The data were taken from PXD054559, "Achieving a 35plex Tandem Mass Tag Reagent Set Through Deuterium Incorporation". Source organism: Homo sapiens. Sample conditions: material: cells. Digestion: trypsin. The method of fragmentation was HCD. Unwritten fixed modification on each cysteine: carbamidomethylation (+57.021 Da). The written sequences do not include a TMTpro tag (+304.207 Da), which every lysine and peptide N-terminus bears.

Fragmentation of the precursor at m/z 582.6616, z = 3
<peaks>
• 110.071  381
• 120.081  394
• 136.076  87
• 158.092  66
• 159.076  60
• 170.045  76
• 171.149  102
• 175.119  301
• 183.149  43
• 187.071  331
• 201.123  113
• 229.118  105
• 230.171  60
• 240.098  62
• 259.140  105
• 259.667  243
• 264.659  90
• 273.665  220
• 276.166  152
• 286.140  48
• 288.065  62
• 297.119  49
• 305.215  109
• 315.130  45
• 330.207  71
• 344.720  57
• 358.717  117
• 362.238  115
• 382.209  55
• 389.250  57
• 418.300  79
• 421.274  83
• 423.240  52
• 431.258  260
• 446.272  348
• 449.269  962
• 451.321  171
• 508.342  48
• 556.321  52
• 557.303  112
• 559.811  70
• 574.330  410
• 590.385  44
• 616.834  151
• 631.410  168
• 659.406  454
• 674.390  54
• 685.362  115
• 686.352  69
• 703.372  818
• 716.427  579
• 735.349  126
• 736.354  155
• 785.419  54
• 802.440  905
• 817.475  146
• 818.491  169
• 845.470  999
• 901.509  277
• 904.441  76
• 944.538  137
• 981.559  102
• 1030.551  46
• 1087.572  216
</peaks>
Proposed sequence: GSPLGEVVEQGITR (firm, 99%)
Mods: only the fixed ones | Formula: C69[13C]7H129N19[15N]2O25 | Error: -0.8 ppm | Explained intensity: 72% | Cleavages seen: 12 of 13 | Source protein: Small ribosomal subunit protein mS29 (DAP3, P51398) | Protein positions: 219-232 | Order not shown by the fragments: P3-L4
Fragment matches: y1-NH3 (158.092); internal GE-CO (159.076); y1 (175.119); internal GE (187.071); internal EV-CO (201.123); internal EV (229.118); y2-NH3 (259.140); y2 (276.166); internal GEV (286.140); internal EQG-H2O (297.119); cleaved tag (305.215); internal EQG (315.130); b1 (362.238); y3 (389.250); a2 (421.274); b2-H2O (431.258); y4 (446.272); b2 (449.269); y5-H2O (556.321); y5-NH3 (557.303); y5 (574.330); a4 (631.410); b4 (659.406); y6-H2O (685.362); y6-NH3 (686.352); y6 (703.372); b5 (716.427); y7-NH3 (785.419); y7 (802.440); a6 (817.475); b6 (845.470); y8 (901.509); b7 (944.538); y9 (1030.551); y10 (1087.572)